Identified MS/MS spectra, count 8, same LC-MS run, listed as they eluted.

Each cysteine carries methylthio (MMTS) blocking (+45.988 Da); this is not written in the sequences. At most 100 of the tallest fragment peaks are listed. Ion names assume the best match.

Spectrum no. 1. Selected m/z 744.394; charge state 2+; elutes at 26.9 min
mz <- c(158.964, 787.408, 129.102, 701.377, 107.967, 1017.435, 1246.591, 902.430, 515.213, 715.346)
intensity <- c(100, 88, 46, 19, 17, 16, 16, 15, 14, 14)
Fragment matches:
y7: 787.408
y8: 902.430
y11: 1246.591
b6: 701.377
Assignment: KLTKDDPSQQATR 90%
Observed mass: 1486.773 Da

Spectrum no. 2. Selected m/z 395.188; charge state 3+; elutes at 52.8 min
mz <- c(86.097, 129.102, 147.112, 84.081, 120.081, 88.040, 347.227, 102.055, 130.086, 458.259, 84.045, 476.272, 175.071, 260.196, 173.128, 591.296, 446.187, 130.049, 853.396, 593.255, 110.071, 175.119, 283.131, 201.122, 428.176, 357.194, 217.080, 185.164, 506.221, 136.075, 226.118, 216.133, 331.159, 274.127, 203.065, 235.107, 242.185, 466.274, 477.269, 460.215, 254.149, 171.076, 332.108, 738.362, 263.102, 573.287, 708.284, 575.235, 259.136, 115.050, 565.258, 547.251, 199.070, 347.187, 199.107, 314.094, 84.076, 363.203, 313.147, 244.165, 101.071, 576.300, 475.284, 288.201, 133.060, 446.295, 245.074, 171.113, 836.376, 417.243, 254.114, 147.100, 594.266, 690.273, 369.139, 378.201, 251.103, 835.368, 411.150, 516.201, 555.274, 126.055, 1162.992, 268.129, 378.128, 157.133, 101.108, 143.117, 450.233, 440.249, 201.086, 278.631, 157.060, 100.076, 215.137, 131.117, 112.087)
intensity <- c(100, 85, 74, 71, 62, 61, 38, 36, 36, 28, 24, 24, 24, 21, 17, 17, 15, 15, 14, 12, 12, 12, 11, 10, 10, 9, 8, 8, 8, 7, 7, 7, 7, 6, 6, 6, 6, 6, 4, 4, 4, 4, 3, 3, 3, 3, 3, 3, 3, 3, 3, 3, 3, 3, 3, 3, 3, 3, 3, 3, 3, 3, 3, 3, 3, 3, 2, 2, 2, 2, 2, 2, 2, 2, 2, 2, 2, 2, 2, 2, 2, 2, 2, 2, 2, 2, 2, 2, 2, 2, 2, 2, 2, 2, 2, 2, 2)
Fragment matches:
y1: 147.112
y2: 260.196
y3: 347.227
y4: 476.272
y5: 591.296
y6: 738.362
y7: 853.396
b2: 203.065
b3: 331.159
b4: 446.187
b5: 593.255
b6: 708.284
y1-H2O: 129.102
y1-NH3: 130.086
y2-H2O: 242.185
y4-H2O: 458.259
y5-H2O: 573.287
y7-H2O: 835.368
y7-NH3: 836.376
b3-H2O: 313.147
b4-H2O: 428.176
b5-H2O: 575.235
b6-H2O: 690.273
a1: 88.040
a2: 175.071
a5: 565.258
internal-SL-CO: 173.128
internal-ES-H2O: 199.070
internal-SL: 201.122
internal-SK: 216.133
internal-ES: 217.080
internal-DF-CO: 235.107
internal-DE: 245.074
internal-DF: 263.102
internal-DES: 332.108
internal-DFD: 378.128
internal-KDFD: 506.221
Imm-E-H2O: 84.045
Imm-K-NH3: 84.081
Imm-L/I: 86.097
Imm-K: 101.108
Imm-E: 102.055
Imm-F: 120.081
Assignment: DSKDFDESLK 99%
Species: Saccharomyces cerevisiae; Observed mass: 1182.542 Da

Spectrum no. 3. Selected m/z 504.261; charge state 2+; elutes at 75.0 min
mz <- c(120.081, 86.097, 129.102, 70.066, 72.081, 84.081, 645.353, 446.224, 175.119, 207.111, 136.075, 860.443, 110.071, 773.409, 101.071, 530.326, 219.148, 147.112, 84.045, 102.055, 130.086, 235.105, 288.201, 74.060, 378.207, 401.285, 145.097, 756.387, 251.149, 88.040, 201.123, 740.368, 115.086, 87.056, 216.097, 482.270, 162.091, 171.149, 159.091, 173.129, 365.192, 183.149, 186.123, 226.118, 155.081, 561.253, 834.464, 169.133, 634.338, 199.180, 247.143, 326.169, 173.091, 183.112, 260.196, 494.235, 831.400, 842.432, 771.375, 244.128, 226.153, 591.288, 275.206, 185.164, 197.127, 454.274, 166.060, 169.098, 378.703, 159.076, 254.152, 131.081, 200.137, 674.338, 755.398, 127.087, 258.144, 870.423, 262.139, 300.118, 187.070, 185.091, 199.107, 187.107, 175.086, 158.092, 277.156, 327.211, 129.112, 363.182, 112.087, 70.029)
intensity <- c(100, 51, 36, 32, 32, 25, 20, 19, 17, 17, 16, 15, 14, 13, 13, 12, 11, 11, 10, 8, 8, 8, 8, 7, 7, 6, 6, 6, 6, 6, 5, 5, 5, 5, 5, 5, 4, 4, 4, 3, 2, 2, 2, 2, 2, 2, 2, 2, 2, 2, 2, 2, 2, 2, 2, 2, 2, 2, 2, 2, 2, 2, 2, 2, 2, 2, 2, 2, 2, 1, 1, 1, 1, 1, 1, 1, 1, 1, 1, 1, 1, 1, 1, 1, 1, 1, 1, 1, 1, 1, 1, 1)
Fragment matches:
y1: 175.119
y2: 288.201
y3: 401.285
y4: 530.326
y5: 645.353
y6: 773.409
y7: 860.443
b2: 235.105
y1-NH3: 158.092
y6-H2O: 755.398
y6-NH3: 756.387
y6-H2O^2: 378.207
y7-H2O: 842.432
a2: 207.111
internal-SQ: 216.097
Imm-E-H2O: 84.045
Imm-L/I: 86.097
Imm-D: 88.040
Imm-Q: 101.071
Imm-E: 102.055
Imm-R-NH3: 112.087
Imm-F: 120.081
Imm-R: 129.112
Assignment: FSQDELIR 99%
Species: Saccharomyces cerevisiae; Observed mass: 1006.507 Da

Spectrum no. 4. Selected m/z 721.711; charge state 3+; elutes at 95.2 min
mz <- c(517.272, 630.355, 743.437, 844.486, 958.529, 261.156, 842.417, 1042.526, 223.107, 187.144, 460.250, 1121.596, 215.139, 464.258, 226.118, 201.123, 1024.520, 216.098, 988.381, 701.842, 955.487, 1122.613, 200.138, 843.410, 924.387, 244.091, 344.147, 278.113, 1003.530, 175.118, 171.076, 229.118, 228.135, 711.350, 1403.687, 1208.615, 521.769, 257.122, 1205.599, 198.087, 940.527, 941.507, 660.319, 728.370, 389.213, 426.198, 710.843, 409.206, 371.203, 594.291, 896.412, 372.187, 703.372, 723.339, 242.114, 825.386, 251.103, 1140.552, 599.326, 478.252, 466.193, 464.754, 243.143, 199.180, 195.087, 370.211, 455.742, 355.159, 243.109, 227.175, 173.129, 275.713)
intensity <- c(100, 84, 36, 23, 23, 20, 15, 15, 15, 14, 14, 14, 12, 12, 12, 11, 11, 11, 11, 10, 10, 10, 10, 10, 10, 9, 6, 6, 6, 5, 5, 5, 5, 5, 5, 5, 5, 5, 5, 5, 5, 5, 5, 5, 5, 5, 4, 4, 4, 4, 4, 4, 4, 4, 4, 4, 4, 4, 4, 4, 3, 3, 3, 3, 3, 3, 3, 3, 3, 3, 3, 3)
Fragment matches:
y2: 261.156
y3: 389.213
y4: 460.250
y5: 517.272
y6: 630.355
y7: 743.437
y8: 844.486
y9: 958.529
y10: 1121.596
y11: 1208.615
b5: 599.326
b6: 728.370
b7: 842.417
b8: 955.487
b8^2: 478.252
b9: 1042.526
b9^2: 521.769
b10: 1205.599
b11^2: 660.319
b12^2: 710.843
y2-H2O: 243.143
y3-H2O: 371.203
y3-NH3: 372.187
y9-H2O: 940.527
y9-NH3: 941.507
b6-NH3: 711.350
b7-NH3: 825.386
b9-H2O: 1024.520
b10-H2O^2: 594.291
b12-H2O^2: 701.842
internal-IS-CO: 173.129
internal-TL-CO: 187.144
internal-GH: 195.087
internal-NT-H2O: 198.087
internal-LI-CO: 199.180
internal-NI-CO: 200.138
internal-IS: 201.123
internal-TL: 215.139
internal-NT: 216.098
internal-SY-CO: 223.107
internal-LI: 227.175
internal-NI: 228.135
internal-QN: 243.109
internal-EN: 244.091
internal-SY: 251.103
internal-GAQ: 257.122
internal-YN: 278.113
internal-SYNT: 466.193
Assignment: YKGHLENISYNTLIGAQNK 99%
Species: Saccharomyces cerevisiae; Observed mass: 2162.111 Da

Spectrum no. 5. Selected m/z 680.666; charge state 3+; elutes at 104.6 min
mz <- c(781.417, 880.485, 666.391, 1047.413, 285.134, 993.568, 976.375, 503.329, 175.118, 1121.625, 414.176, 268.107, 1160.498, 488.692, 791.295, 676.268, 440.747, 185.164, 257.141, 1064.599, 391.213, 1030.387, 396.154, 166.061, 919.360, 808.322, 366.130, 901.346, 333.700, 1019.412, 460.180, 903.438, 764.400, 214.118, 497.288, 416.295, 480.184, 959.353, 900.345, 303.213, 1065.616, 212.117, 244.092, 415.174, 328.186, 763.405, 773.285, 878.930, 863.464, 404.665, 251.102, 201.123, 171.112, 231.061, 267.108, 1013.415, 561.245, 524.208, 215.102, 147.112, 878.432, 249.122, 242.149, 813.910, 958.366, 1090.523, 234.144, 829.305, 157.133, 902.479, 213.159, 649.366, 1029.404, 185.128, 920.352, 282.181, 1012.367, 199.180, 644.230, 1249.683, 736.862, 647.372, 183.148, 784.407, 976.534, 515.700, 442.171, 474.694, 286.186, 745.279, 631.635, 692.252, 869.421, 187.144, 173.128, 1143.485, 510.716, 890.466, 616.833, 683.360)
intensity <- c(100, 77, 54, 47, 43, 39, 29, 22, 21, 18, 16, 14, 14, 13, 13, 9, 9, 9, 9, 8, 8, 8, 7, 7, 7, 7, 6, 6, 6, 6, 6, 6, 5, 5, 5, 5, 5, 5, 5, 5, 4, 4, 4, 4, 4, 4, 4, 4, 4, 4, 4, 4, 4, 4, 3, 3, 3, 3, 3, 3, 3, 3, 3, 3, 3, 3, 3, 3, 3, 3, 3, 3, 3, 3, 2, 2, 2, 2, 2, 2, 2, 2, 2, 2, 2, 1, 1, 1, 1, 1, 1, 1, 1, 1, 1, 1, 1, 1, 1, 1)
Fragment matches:
y1: 175.118
y2: 303.213
y3: 416.295
y4: 503.329
y5: 666.391
y5^2: 333.700
y6: 781.417
y6^2: 391.213
y7: 880.485
y7^2: 440.747
y8: 993.568
y8^2: 497.288
y9: 1064.599
y10: 1121.625
y11: 1249.683
y14^2: 813.910
y15^2: 878.432
b2: 285.134
b3: 414.176
b4: 561.245
b5: 676.268
b6: 791.295
b6^2: 396.154
b7: 919.360
b7^2: 460.180
b8: 976.375
b8^2: 488.692
b9: 1047.413
b9^2: 524.208
b10: 1160.498
y2-NH3: 286.186
y5-NH3: 649.366
y6-H2O: 763.405
y6-NH3: 764.400
y7-NH3: 863.464
y8-NH3: 976.534
y11-NH3^2: 616.833
y15-H2O^2: 869.421
b6-H2O: 773.285
b7-H2O: 901.346
b8-H2O: 958.366
b8-NH3: 959.353
b8-NH3^2: 480.184
b9-H2O: 1029.404
b9-NH3: 1030.387
b9-NH3^2: 515.700
a2: 257.141
a9: 1019.412
internal-AL-CO: 157.133
internal-SL-CO: 173.128
internal-AL: 185.128
internal-LV-CO: 185.164
internal-SL: 201.123
internal-LV: 213.159
internal-VD: 215.102
internal-DD: 231.061
internal-GAL: 242.149
internal-DQ: 244.092
internal-YS: 251.102
internal-HE: 267.108
internal-LVD: 328.186
internal-DYS: 366.130
y15^2 13C: 878.930
Assignment: FHEFDDQGALVDYSLKR 99%
Species: Saccharomyces cerevisiae; Observed mass: 2038.976 Da

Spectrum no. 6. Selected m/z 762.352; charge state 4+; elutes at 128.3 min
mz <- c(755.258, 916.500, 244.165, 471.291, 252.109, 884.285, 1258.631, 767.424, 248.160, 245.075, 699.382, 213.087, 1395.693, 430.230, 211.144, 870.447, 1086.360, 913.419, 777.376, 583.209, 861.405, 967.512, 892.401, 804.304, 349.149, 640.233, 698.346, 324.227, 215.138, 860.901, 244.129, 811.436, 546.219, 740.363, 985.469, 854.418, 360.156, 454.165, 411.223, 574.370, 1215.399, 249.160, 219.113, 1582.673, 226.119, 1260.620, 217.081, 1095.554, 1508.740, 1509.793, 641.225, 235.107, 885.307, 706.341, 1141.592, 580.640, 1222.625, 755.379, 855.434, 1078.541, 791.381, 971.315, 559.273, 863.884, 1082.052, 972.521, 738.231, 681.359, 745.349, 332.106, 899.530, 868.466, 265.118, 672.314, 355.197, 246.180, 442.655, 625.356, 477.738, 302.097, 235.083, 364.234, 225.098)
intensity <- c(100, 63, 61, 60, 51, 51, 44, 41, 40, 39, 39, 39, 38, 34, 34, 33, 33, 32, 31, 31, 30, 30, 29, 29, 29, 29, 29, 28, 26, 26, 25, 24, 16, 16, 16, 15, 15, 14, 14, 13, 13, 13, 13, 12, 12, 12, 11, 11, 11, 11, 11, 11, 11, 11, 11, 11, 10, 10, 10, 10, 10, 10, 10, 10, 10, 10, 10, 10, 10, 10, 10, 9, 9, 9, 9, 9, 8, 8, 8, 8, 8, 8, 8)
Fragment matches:
y2: 248.160
y3: 411.223
y5: 625.356
y7: 854.418
y8: 967.512
y9: 1095.554
y10: 1258.631
y11: 1395.693
y11^2: 698.346
y13^2: 811.436
y15^2: 916.500
y18^2: 1082.052
b2: 252.109
b4: 454.165
b5: 583.209
b6: 640.233
b7: 755.258
b8^2: 442.655
b10: 1086.360
b11: 1215.399
y9-NH3: 1078.541
y16-NH3^2: 972.521
b2-NH3: 235.083
b7-NH3: 738.231
internal-DEG: 302.097
internal-PIL: 324.227
internal-SDE: 332.106
internal-LLH: 364.234
internal-PILLH: 574.370
Assignment: NHSDEGDESDEPILLHYQLNDTLYTK 99%
Species: Saccharomyces cerevisiae; Observed mass: 3045.379 Da

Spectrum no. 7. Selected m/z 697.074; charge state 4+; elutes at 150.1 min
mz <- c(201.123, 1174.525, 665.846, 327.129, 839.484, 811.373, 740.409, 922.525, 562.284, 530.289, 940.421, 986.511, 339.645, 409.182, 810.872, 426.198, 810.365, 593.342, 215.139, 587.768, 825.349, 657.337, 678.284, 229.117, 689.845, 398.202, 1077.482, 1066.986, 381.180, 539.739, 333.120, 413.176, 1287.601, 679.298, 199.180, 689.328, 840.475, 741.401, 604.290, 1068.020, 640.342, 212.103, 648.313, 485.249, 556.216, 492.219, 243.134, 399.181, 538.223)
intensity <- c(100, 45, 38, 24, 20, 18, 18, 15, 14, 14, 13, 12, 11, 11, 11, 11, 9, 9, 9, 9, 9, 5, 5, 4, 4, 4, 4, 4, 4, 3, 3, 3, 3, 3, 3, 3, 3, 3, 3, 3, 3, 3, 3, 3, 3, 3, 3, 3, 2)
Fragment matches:
y3: 485.249
y3^2: 243.134
y4: 648.313
y5: 811.373
y6: 940.421
y7: 1077.482
y8: 1174.525
y8^2: 587.768
y9: 1287.601
y12^2: 810.365
b2: 229.117
b5-NH3: 538.223
a2: 201.123
internal-PN: 212.103
internal-PND: 327.129
internal-GQM(+15.99): 333.120
internal-PNDV: 426.198
internal-PNDVHD: 678.284
y12^2 13C: 810.872
Assignment: DIPNDVHDFIGQM(+15.99)LPHEYYFYR 90%
Species: Saccharomyces cerevisiae; Observed mass: 2784.267 Da

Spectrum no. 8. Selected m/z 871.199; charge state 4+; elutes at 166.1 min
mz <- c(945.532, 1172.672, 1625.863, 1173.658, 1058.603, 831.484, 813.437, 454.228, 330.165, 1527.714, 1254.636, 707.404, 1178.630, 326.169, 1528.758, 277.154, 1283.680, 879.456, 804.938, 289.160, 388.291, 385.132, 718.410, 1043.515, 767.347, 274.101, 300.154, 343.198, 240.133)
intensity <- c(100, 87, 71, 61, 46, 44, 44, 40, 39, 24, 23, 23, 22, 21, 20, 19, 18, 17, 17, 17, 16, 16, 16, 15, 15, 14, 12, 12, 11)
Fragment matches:
y3: 388.291
y6: 718.410
y7: 831.484
y8: 945.532
y9: 1058.603
y10: 1172.672
y12^2: 707.404
y14: 1625.863
y14^2: 813.437
b3: 330.165
y11-NH3: 1283.680
y14-NH3^2: 804.938
internal-ESG: 274.101
internal-LPD: 326.169
internal-PDLQ: 454.228
Assignment: SIESGEFDFDLFKEVLPDLQNLNLNTDKLK 90%
Species: Saccharomyces cerevisiae; Observed mass: 3480.767 Da

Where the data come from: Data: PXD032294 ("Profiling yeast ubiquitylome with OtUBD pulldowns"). Sample organism: Saccharomyces cerevisiae. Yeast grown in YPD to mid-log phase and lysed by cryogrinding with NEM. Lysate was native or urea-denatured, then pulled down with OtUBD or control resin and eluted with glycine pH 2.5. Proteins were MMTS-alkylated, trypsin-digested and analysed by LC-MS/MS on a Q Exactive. Sample details: material: whole cell lysate, affinity pulldown eluate; medium: YPD; time: mid-exponential phase. The sample was digested using trypsin. For these measurements the instrument was Q Exactive.